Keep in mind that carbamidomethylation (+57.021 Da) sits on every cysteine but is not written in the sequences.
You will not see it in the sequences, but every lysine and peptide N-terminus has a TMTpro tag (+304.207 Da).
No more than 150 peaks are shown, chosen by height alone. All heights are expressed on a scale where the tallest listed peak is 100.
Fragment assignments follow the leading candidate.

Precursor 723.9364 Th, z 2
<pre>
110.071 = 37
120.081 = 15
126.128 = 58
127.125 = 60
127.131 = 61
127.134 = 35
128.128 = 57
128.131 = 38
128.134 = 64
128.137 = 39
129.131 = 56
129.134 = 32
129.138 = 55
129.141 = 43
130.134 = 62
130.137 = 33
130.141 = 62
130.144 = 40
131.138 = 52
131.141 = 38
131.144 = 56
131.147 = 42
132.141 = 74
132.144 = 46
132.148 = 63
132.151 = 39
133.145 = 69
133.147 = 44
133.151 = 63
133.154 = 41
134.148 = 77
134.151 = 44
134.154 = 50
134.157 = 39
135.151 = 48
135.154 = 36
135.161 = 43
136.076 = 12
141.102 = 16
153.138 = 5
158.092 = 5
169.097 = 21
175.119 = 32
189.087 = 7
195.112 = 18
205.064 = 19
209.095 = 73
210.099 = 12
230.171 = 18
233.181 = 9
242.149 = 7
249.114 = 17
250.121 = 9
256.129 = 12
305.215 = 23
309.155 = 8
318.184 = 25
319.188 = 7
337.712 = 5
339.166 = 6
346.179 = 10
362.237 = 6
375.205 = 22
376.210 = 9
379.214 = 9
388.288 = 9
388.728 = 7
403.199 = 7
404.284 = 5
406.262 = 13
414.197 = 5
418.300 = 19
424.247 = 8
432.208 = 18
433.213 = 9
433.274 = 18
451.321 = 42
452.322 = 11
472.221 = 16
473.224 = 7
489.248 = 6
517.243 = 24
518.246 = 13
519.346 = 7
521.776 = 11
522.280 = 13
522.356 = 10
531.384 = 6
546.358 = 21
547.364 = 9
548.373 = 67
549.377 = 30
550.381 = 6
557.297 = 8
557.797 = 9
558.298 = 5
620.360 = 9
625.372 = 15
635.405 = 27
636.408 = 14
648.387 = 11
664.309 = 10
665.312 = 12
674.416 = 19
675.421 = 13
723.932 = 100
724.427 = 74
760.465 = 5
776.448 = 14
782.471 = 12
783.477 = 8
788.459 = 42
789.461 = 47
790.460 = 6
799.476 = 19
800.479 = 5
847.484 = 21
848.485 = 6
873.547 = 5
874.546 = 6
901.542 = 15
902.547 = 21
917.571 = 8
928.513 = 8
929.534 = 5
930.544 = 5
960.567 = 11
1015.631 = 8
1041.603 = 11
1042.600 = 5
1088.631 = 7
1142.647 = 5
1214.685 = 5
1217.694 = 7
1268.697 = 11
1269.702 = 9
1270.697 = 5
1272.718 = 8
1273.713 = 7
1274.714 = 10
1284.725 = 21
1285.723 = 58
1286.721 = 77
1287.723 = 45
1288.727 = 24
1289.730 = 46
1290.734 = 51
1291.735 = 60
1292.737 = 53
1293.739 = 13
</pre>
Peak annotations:
175.12 y1
799.48 y7
928.51 y8
1041.60 y9
406.26 b1
519.35 b2
648.39 b3
776.45 b4
847.48 b5
960.57 b6
1088.63 b7
158.09 y1-NH3
723.93 p 2+
305.22 tag ion
126.13 tag reporter
127.13 tag reporter
127.13 tag reporter
127.13 tag reporter
128.13 tag reporter
128.13 tag reporter
128.13 tag reporter
128.14 tag reporter
129.13 tag reporter
129.13 tag reporter
129.14 tag reporter
129.14 tag reporter
130.13 tag reporter
130.14 tag reporter
130.14 tag reporter
130.14 tag reporter
131.14 tag reporter
131.14 tag reporter
131.14 tag reporter
131.15 tag reporter
132.14 tag reporter
132.14 tag reporter
132.15 tag reporter
132.15 tag reporter
133.15 tag reporter
133.15 tag reporter
133.15 tag reporter
133.15 tag reporter
134.15 tag reporter
134.15 tag reporter
134.15 tag reporter
134.16 tag reporter
135.15 tag reporter
135.15 tag reporter
135.16 tag reporter
724.43 p 2+ isotope
800.48 y7 isotope
848.49 b5 isotope
1042.60 y9 isotope
Suggested sequence: TLEQALQLAR [strong, 90%]
Modifications: only the fixed ones
Elemental formula: C57[13C]7H112N16[15N]2O19
Precursor error: +3.9 ppm
Intensity explained: 56%
Bonds covered: 8 of 9
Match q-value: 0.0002
Source protein: Dystonin (DST, Q03001)
Location: 5713-5722
Protein's organism: Homo sapiens
Order not shown by the fragments: L8-A9

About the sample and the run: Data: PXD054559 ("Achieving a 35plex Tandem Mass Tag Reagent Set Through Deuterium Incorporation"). The sample was sourced from Homo sapiens. The sample: material: cells. The protease used was trypsin. The technique used to fragment the peptides was HCD.